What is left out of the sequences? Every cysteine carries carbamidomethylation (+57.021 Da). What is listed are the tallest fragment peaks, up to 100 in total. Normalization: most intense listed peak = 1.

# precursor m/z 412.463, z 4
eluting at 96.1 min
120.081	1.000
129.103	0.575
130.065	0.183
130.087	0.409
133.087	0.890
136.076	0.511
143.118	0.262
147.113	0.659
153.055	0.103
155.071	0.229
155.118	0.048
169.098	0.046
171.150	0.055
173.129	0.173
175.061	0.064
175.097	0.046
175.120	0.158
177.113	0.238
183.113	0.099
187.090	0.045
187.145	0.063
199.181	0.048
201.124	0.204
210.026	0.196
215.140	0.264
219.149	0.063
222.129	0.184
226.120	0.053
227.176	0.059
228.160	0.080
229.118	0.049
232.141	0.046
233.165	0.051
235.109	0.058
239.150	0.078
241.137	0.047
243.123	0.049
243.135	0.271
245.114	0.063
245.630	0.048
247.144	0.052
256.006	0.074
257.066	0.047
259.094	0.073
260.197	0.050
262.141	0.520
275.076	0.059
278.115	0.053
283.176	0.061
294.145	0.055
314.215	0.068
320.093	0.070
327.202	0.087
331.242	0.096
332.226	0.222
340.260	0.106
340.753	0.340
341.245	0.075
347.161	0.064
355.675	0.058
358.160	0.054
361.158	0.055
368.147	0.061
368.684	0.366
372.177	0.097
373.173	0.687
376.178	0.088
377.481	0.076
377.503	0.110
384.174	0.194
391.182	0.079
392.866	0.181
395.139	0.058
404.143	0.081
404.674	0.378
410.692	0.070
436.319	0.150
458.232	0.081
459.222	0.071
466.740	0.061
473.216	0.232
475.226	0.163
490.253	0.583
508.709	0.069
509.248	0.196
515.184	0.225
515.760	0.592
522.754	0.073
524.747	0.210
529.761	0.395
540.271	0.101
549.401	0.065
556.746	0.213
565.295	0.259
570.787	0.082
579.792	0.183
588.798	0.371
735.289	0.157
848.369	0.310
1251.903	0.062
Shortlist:
1) IEEVPELPLVVEDK + a calcium ion in place of two protons (+37.947 Da) (site open), 90%
Source protein: Large ribosomal subunit protein uL4 (RPL4, P36578); Position in protein: 144-157; Taxon: Homo sapiens
Peak labels:
ion	m/z
y(1)-H2O	129.10
y(1)-NH3	130.09
y(1)	147.11
y(3)-H2O++	187.09
a(2)	215.14
b(2)	243.14
y(2)-NH3	245.11
y(4)++	245.63
y(2)	262.14
internal-EEV	358.16
b(3)	372.18
y(3)-H2O	373.17
y(3)	391.18
y(4)	490.25
y(9)++	540.27
y(10)-H2O++	579.79
y(10)++	588.80
b(6)	735.29
b(7)	848.37

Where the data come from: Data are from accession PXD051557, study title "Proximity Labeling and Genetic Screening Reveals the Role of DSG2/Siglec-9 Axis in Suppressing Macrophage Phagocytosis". Species: Homo sapiens. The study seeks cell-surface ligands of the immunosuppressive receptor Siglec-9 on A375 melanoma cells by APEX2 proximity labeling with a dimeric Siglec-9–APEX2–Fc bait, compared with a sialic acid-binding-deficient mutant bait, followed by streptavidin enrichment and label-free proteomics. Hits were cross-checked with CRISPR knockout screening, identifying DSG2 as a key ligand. Sample conditions: strain: A375 melanoma cell line; material: cells; extract: streptavidin enrichment of biotinylated proteins. Enzyme: trypsin. The mass spectrometer used was Q Exactive, with HCD as the fragmentation method.